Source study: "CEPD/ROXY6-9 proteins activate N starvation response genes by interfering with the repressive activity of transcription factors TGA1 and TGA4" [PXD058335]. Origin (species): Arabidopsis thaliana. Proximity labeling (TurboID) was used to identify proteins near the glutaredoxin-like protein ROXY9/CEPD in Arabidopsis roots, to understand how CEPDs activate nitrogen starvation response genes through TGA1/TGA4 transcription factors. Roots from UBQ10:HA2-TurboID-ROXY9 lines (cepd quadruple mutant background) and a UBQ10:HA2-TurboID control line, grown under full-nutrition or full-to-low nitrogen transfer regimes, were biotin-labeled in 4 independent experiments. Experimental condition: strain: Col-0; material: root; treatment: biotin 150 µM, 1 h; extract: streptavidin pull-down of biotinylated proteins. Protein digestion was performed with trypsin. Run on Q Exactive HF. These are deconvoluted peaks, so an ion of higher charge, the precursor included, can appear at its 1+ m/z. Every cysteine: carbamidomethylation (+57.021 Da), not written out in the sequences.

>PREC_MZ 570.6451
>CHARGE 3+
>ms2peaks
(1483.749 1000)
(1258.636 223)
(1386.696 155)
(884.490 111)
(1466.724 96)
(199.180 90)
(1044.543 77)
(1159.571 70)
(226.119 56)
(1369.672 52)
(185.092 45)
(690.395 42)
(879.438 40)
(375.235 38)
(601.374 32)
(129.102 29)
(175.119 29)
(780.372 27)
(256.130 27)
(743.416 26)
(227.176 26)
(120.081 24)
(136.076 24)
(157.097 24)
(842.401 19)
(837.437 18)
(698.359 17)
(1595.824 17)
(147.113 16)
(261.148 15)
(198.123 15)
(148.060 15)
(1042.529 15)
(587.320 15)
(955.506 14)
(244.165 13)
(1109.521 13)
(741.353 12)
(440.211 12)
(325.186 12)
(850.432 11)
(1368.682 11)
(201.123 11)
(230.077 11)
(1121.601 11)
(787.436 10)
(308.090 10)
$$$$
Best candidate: LLPQVDSVDRPDSLR, 0.99
Chemical formula: C73H124N22O25; Calculated monoisotopic mass: 1708.9108 Da; Backbone bonds with an ion: 9 of 14
Marked peaks: 175.12 (y1), 198.12 (internal PQ-CO), 199.18 (a2), 201.12 (internal SL), 226.12 (internal PQ), 227.18 (b2), 325.19 (internal PQV), 375.24 (y3), 440.21 (internal PQVD), 587.32 (y5), 743.42 (y6), 1044.54 (y9), 1159.57 (y10), 1258.64 (y11), 1368.68 (y12-H2O), 1369.67 (y12-NH3), 1386.70 (y12), 1466.72 (y13-NH3), 1483.75 (y13)